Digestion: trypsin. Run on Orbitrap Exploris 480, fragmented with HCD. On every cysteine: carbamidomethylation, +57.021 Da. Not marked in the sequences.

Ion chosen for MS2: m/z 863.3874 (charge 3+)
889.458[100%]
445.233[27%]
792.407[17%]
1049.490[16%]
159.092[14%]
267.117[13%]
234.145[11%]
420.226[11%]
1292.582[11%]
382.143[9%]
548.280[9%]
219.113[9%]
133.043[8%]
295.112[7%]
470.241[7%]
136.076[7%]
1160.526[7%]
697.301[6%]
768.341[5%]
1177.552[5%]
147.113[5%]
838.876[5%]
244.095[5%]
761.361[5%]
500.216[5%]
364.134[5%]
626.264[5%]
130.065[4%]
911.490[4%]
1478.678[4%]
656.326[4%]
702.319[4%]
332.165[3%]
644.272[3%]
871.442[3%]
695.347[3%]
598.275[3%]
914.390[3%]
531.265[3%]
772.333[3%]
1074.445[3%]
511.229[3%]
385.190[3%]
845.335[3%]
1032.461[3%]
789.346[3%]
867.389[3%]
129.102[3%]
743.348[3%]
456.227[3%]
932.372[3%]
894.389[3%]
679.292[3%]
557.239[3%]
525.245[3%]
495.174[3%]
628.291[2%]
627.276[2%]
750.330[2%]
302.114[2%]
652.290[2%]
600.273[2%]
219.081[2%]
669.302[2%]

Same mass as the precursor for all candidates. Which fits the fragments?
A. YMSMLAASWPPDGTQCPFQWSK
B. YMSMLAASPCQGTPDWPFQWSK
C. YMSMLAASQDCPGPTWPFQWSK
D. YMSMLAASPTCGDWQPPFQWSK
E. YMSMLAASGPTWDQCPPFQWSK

(E)
b and y ions matched in the spectrum: 12 for A, 12 for B, 12 for C, 14 for D and 20 for E.

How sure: 0.99
Ions assigned: y1-H2O at 129.10 | imm(C(cam)) at 133.04 | imm(Y) at 136.08 | y1 at 147.11 | imm(W) at 159.09 | internal MS at 219.08 | y2 at 234.15 | internal DQ at 244.10 | a2 at 267.12 | b2 at 295.11 | internal WD at 302.11 | internal SML at 332.17 | b3-H2O at 364.13 | b3 at 382.14 | internal PTW at 385.19 | y3 at 420.23 | y7^2+ at 445.23 | internal PPFQ at 470.24 | b4-H2O at 495.17 | internal PTWD at 500.22 | y8^2+ at 525.25 | y4-NH3 at 531.27 | y4 at 548.28 | a5 at 598.28 | b5 at 626.26 | b6-H2O at 679.29 | y5 at 695.35 | b6 at 697.30 | internal PPFQWS at 743.35 | b7-H2O at 750.33 | b7 at 768.34 | y6 at 792.41 | y13^2+ at 838.88 | y14^2+ at 867.39 | y7-H2O at 871.44 | y7 at 889.46 | b9-H2O at 894.39 | y8-NH3 at 1032.46 | y8 at 1049.49 | y9-NH3 at 1160.53 | y9 at 1177.55 | y10 at 1292.58 | y11 at 1478.68